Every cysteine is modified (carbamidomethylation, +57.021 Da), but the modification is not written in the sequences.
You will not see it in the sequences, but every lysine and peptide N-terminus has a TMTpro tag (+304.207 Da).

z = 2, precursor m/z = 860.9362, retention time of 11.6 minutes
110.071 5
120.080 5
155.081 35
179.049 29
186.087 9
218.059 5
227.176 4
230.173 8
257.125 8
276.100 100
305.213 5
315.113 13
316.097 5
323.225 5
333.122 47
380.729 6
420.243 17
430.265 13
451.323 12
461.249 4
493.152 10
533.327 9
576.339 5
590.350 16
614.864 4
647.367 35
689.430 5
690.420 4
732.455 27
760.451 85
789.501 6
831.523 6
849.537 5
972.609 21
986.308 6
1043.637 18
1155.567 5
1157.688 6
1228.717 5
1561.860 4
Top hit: DLGGIVLANACGPC
Confidence: confident
Not ruled out: none
Elemental formula: C66[13C]7H122N18[15N]2O23S2 | Precursor mass error: -1.8 ppm | Intensity explained: 81% | Backbone bonds with an ion: 12 of 13 | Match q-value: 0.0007 | Peptide ends: one end was not made by the enzyme | Stretches of unproven order: V6-L7
Explained peaks: 179.049 [y1 +C], 276.100 [y2 +P], 333.122 [y3 +G], 493.152 [y4 +C], 420.243 [b1 +D], 533.327 [b2 +L], 590.350 [b3 +G], 647.367 [b4 +G], 760.451 [b5 +I], 972.609 [b7 +VL], 1043.637 [b8 +A], 1157.688 [b9 +N], 1228.717 [b10 +A], 315.113 [y3-H2O], 732.455 [a5], 155.081 [internal GP], 186.087 [internal AN], 218.059 [internal CG], 257.125 [internal ANA], 305.213 [tag ion]

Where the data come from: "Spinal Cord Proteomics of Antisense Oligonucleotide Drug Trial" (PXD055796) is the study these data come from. Species of origin: Homo sapiens. Experimental condition: run type: fraction series; material: spinal cord tissue; extract: high-pH reversed-phase peptide fraction; fraction: 87. Digested with trypsin. Fragmentation by HCD; spectra measured on Orbitrap Astral.